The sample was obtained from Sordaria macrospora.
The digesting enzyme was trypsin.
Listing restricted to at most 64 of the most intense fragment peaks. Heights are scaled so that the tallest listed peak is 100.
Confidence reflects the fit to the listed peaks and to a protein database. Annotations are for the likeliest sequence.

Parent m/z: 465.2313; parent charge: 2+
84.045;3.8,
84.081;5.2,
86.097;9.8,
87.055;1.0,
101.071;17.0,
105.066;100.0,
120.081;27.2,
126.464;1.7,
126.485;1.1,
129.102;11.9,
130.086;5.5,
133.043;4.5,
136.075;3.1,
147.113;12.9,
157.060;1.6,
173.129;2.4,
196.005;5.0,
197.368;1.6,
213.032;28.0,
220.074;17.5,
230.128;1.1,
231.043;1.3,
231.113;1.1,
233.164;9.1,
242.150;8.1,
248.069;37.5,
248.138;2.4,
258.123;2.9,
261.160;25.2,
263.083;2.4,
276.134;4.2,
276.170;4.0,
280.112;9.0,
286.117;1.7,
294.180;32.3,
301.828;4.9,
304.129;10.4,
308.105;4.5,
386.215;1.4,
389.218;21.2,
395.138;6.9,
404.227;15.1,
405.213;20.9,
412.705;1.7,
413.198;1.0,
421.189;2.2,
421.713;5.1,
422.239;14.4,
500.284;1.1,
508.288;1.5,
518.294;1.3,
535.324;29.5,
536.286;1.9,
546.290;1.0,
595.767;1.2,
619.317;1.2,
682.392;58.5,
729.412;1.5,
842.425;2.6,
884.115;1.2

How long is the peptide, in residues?
Peptide length = 7 residues.

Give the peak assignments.
84.045 is immonium Q-NH3; 84.081 is immonium K-NH3; 86.097 is immonium L/I; 101.071 is immonium Q; 120.081 is immonium F; 129.102 is y1-H2O; 130.086 is y1-NH3; 133.043 is immonium C(cam); 147.113 is y1; 220.074 is a2; 233.164 is FL-CO internal; 242.150 is LQ internal; 248.069 is b2; 248.138 is QF-CO internal; 261.160 is FL internal; 276.134 is QF internal; 276.170 is y2-H2O; 280.112 is C[Carbamidomethyl]F-CO internal; 294.180 is y2; 308.105 is C[Carbamidomethyl]F internal; 389.218 is FLQ internal; 395.138 is b3; 404.227 is y3-H2O; 405.213 is y3-NH3; 413.198 is y6-NH3 2+; 421.189 is C[Carbamidomethyl]FL internal; 421.713 is y6 2+; 422.239 is y3; 518.294 is y4-NH3; 535.324 is y4; 536.286 is FLQF internal; 682.392 is y5; 842.425 is y6

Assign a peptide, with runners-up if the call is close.
SC[Carbamidomethyl]FLQFK, high, 99%

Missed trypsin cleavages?
There are none.

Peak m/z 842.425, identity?
The signal at m/z 842.425 is annotated y6: the last 6 residues (CFLQFK), charge 1+.

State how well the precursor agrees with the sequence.
Calculated m/z: 465.2311; error: +0.4 ppm.